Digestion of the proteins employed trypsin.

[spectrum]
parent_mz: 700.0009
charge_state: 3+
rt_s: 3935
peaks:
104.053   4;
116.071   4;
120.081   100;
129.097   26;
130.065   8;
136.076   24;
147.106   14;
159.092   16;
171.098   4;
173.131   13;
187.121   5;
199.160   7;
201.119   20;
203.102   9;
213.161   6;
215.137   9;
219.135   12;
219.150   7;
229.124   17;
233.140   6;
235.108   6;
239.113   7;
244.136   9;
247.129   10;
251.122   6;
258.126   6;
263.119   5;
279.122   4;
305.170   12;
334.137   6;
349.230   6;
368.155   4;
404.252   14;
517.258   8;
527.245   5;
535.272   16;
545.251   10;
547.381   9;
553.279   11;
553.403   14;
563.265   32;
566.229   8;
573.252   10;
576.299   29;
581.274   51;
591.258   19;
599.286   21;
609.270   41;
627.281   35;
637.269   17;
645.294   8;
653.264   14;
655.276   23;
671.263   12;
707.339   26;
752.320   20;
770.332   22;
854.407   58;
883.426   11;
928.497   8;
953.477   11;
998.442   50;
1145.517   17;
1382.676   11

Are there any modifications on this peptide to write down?
Negative.

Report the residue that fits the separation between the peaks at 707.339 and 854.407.
The observed gap, 147.068, agrees with the residue mass of phenylalanine (F), 147.068.

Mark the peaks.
{"y4": 404.252, "y6": 576.299, "y7": 707.339, "y8": 854.407, "y9": 953.477, "b2": 239.113, "b3": 368.155, "b6": 671.263, "b7": 770.332, "b9": 998.442, "b10": 1145.517, "y2-NH3(2+)": 116.071, "y11-H2O(2+)": 599.286, "b7-H2O": 752.320, "int VL": 213.161, "immonium M": 104.053, "immonium F": 120.081}

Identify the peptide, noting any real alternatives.
1) THEDTSVLDFVFMGDVGTK [99%]